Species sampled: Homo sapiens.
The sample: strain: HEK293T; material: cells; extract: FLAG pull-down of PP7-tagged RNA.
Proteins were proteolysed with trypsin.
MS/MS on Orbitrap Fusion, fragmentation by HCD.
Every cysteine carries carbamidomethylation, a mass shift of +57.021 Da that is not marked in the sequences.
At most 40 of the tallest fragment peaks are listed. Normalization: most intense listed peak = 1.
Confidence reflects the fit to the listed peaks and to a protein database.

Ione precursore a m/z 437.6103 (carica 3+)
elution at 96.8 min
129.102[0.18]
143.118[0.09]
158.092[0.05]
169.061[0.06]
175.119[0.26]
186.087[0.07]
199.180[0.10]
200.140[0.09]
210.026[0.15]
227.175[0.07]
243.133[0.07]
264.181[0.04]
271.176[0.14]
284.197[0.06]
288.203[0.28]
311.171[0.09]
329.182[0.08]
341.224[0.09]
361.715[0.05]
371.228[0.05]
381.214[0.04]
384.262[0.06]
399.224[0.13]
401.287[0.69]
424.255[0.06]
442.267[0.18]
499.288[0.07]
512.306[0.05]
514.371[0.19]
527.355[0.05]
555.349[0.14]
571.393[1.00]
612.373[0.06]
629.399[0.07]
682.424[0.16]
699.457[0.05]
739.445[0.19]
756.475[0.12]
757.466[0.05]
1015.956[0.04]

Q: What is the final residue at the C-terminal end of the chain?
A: R, arginine.

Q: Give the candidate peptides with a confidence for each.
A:
1. AKELLGQGLLLR: confident

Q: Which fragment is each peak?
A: y1-NH3 = 158.092, y1 = 175.119, int. GQ = 186.087, int. LL-CO = 199.180, b2 = 200.140, int. LL = 227.175, int. EL = 243.133, y2-NH3 = 271.176, int. LLG = 284.197, y2 = 288.203, b3-H2O = 311.171, b3 = 329.182, b7-H2O^2 = 361.715, int. KEL = 371.228, y3-NH3 = 384.262, b8^2 = 399.224, y3 = 401.287, b4-H2O = 424.255, b4 = 442.267, y4 = 514.371, a5 = 527.355, b5 = 555.349, y5 = 571.393, b6 = 612.373, y6-NH3 = 682.424, y6 = 699.457, y7-NH3 = 739.445, y7 = 756.475

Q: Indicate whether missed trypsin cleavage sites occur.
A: 1 left uncut: after K2.

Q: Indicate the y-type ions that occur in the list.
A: y1, y2, y3, y4, y5, y6 and y7.

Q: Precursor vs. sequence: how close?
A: Compared with the calculated m/z (437.6100), the error amounts to +0.7 ppm.

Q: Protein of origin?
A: Eukaryotic translation initiation factor 3 subunit C-like protein (EIF3CL, B5ME19), residues 643 to 654 (shared; other genes: 1).